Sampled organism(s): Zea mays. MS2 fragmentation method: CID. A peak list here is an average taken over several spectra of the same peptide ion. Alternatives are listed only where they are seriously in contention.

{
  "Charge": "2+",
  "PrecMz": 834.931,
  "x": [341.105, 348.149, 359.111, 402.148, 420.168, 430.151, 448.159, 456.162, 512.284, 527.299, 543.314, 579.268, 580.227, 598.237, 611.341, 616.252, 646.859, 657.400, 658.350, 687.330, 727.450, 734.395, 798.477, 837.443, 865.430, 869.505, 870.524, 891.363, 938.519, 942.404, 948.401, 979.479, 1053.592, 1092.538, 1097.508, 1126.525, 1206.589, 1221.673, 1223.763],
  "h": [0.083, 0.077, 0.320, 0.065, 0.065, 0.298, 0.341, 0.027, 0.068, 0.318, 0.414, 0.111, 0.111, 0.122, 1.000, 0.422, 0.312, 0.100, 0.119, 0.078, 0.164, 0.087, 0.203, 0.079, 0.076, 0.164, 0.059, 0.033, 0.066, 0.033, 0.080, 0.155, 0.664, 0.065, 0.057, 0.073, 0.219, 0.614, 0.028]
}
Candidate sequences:
  DSSSAPAPSAAALPSLAR [very likely, 90%]
Molecular formula: C70H117N21O26 | Theoretical neutral mass: 1667.8479 Da
Fragment ions: 359.111 (b4-H2O) | 420.168 (a5) | 430.151 (b5-H2O) | 448.159 (b5) | 527.299 (y11++) | 543.314 (y5) | 598.237 (b7-H2O) | 611.341 (y13++) | 616.252 (b7) | 646.859 (y14++) | 727.450 (y7) | 798.477 (y8) | 869.505 (y9) | 870.524 (y9 iso1) | 938.519 (y10-H2O) | 942.404 (b11) | 1053.592 (y11) | 1126.525 (b13) | 1221.673 (y13)